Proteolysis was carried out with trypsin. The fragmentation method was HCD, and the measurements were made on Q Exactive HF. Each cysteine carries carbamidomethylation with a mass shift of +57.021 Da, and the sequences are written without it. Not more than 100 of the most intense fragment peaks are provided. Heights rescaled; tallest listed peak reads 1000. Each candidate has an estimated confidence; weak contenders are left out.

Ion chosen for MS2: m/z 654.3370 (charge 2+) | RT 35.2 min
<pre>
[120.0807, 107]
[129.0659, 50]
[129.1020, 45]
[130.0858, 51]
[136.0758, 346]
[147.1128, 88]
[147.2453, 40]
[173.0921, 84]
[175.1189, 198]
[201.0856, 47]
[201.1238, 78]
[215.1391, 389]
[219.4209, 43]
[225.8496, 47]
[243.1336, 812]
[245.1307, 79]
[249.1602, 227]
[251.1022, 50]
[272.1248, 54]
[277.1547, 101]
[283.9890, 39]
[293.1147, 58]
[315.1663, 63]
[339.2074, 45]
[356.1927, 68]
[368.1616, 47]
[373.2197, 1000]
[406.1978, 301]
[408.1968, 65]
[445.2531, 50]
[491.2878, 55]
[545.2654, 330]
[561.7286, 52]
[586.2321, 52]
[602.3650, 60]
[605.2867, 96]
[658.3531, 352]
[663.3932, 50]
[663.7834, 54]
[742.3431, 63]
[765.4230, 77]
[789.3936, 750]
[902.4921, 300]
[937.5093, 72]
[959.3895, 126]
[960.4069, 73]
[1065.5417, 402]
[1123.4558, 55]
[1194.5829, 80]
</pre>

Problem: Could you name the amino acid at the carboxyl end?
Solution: Arginine, symbol R.

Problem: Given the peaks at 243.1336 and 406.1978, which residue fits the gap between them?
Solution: The distance between the peaks is 163.0642, which fits the residue mass of tyrosine (Y), 163.0633.

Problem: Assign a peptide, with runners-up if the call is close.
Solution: IEYIMIGDPTR
ID confidence: 0.99

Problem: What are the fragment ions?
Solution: immonium Y (136.08); y_1+ (175.12); a_2+ (215.14); b_2+ (243.13); int IM (245.13); int YI-CO (249.16); int YI (277.15); int EY (293.11); y_3-NH3+ (356.19); y_3+ (373.22); b_3+ (406.20); int YIM (408.20); y_5+ (545.27); y_6+ (658.35); y_7+ (789.39); y_9+ (1065.54); y_10+ (1194.58)

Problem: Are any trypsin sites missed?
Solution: None present.